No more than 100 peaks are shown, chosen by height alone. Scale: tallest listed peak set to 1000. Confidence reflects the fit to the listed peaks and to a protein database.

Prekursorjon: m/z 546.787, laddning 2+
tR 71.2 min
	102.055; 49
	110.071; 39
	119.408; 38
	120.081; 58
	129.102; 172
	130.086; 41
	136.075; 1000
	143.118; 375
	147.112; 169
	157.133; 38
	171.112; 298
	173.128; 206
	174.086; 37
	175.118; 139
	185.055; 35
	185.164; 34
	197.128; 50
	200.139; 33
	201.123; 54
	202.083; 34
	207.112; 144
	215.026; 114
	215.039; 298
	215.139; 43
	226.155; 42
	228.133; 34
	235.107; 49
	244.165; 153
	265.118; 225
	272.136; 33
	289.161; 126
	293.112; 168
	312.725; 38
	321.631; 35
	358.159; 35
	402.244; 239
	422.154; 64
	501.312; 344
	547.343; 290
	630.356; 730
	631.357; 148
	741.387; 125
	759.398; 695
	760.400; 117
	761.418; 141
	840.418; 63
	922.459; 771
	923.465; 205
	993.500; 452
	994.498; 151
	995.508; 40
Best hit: VAYEEVLNR (confidence 0.99)
Mods: none | Calculated monoisotopic mass: 1091.5611 Da | Explained intensity: 75% | Order not shown by the fragments: none
Peak annotations: E immonium at 102.055, Y immonium at 136.075, a2 at 143.118, b2 at 171.112, y1 at 175.118, LN-28 internal at 200.139, AY-28 internal at 207.112, LN internal at 228.133, AY internal at 235.107, YE-28 internal at 265.118, y2-17 at 272.136, y2 at 289.161, YE internal at 293.112, EEV internal at 358.159, y3 at 402.244, YEE internal at 422.154, y4 at 501.312, y5 at 630.356, y5 M+1 at 631.357, y6-18 at 741.387, y6 at 759.398, y6 M+1 at 760.400, y7 at 922.459, y7 M+1 at 923.465, y8 at 993.500, y8 M+1 at 994.498, y8 M+2 at 995.508

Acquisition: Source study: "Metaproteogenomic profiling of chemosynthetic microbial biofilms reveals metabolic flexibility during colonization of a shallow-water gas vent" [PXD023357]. Digestion: trypsin.